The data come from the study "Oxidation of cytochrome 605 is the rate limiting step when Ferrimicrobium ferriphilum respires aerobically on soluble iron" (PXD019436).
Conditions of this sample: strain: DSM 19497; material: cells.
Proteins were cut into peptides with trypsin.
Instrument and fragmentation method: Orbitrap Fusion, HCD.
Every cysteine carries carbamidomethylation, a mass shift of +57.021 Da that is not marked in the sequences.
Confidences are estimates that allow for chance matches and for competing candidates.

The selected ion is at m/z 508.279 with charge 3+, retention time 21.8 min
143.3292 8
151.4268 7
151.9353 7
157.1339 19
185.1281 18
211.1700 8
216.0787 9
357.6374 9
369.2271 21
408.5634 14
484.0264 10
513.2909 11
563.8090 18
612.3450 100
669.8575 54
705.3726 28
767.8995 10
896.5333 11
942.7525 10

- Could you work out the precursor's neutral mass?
  1521.815 Da = 3 × (m/z − 1.00728).

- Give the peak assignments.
  157.13 -> a2, 185.13 -> b2, 369.23 -> y3, 408.56 -> y11+++, 513.29 -> y9++, 563.81 -> y10++, 612.35 -> y11++, 669.86 -> y12++, 705.37 -> y13++, 896.53 -> y8

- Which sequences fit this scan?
  LADPTEQATVKPPR (confident, 99%)